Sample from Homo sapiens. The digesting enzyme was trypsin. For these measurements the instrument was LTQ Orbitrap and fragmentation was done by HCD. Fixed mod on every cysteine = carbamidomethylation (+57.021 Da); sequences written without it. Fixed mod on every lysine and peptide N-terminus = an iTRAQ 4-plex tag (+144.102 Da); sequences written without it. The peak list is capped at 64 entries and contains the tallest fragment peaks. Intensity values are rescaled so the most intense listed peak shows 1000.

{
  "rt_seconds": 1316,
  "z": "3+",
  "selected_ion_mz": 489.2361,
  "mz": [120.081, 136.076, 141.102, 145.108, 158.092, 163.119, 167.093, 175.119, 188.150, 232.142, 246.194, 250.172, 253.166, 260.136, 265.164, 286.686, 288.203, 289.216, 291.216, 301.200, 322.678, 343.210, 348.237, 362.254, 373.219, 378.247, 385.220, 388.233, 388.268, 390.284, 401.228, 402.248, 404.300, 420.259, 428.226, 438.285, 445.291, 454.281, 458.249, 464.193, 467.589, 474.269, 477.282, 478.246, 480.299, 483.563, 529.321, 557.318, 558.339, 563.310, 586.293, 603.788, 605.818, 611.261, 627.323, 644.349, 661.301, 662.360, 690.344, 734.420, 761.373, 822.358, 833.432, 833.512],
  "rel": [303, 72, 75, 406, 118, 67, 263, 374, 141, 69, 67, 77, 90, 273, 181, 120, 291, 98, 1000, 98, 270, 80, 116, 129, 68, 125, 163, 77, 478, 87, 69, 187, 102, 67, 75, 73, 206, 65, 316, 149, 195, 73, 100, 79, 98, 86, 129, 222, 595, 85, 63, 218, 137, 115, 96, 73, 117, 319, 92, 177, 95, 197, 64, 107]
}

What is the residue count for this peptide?
10 amino acid residues.

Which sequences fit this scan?
- DIRDPNFCER	very strong, 99%

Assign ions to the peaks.
145.11 whole tag
175.12 y1
120.08 imm(F)
260.14 b1
322.68 b4^2
603.79 y9^2
822.36 y6
265.16 b3^2
385.22 IRD internal
464.19 y3
529.32 b3
158.09 y1-NH3
611.26 y4
627.32 b4-NH3
483.56 precursor-NH3^3
428.23 b6^2
644.35 b4
232.14 a1
373.22 b2

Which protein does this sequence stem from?
Laminin subunit beta-1 (LAMB1, P07942), residues 388 to 397.

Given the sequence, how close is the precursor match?
Using the theoretical m/z of 489.2373, one obtains an error of -2.5 ppm.

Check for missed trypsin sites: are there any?
1 missed: after R3.

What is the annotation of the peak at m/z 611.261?
The ion observed at m/z 611.261 is y4. It represents the last 4 residues (FCER), charge 1+.